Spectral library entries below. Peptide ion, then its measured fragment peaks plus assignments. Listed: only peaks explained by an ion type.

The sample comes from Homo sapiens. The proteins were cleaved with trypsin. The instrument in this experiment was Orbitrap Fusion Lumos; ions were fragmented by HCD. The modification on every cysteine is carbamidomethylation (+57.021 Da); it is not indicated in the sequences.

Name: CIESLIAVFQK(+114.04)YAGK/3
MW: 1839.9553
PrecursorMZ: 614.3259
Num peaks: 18
204.135 22 y2
227.178 15 internal LI
243.133 17 internal IE
246.127 100 a2
274.119 29 b2
438.236 33 y4
478.254 32 y7^2+
603.279 25 b5
680.373 44 y5
688.373 21 a6
716.370 24 b6
787.390 20 b7
791.405 27 y6-17
808.433 32 y6
955.498 90 y7
1054.575 25 y8
1055.572 26 y8 13C
1125.604 62 y9
Conf.: very strong

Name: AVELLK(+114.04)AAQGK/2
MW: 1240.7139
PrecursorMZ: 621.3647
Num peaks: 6
143.117 64 a2
171.112 100 b2
300.152 93 b3
403.229 62 y4
716.405 99 y6
829.490 78 y7
Conf.: very strong